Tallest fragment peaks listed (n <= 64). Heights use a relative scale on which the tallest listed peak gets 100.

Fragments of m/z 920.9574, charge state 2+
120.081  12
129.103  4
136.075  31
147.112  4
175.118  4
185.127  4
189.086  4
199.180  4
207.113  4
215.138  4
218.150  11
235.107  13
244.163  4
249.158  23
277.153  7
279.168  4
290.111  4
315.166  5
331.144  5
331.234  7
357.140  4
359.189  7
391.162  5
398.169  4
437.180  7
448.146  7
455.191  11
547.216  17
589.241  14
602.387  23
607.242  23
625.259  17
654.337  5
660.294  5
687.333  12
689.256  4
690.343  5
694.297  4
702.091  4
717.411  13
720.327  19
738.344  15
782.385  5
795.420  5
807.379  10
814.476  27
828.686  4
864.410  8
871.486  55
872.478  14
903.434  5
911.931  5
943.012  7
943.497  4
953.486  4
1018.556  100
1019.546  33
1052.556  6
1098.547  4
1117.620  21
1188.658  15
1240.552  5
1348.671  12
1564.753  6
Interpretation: LYN[Deamidated]TC[Carbamidomethyl]AVFGPDGTLLAK [firm, 99%]
Formula: C83H129N19O26S
Theoretical neutral mass: 1839.9077 Da
Explained intensity: 54%
From protein: Omega-amidase NIT2 (NIT2, Q9NQR4)
Location: 93-109
Protein's organism: Homo sapiens
Order not shown by the fragments: N3-T4, G12-L14
Peak assignments: 147.11 = y1, 218.15 = y2, 331.23 = y3, 602.39 = y6, 717.41 = y7, 814.48 = y8, 871.49 = y9, 1018.56 = y10, 1117.62 = y11, 1188.66 = y12, 1348.67 = y13, 1564.75 = y15, 864.41 = y16(2+), 277.15 = b2, 129.10 = y1-H2O, 249.16 = a2, 185.13 = internal LA, 215.14 = internal TL, 331.14 = internal C[Carbamidomethyl]AV, 448.15 = internal N[Deamidated]TC[Carbamidomethyl]A, 120.08 = immonium F, 136.08 = immonium Y

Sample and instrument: The sample was sourced from Homo sapiens. Digestion: trypsin. Acquired with HCD fragmentation.